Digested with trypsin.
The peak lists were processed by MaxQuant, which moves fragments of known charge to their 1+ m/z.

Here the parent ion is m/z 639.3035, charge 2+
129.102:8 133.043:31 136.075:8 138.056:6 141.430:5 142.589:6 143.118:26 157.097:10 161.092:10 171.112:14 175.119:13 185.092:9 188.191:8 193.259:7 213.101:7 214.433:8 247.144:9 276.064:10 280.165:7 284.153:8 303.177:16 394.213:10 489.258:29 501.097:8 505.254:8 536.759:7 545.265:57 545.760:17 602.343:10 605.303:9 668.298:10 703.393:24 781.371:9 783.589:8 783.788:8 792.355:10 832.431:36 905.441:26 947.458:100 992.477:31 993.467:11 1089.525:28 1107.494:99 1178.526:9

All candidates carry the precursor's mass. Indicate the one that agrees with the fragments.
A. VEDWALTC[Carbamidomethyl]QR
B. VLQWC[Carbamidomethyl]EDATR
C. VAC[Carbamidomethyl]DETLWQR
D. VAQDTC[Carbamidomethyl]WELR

Answer: C
How many b and y ions match? 3 for A, 2 for B, 10 for C and 4 for D.

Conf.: confident, 99%
Peaks accounted for:
imm C(cam) 133.043
a2 143.118
b2 171.112
y1 175.119
internal-C[Carbamidomethyl]D 276.064
y2 303.177
y3 489.258
y4 602.343
y5 703.393
y6 832.431
y7 947.458
y8 1107.494
y9 1178.526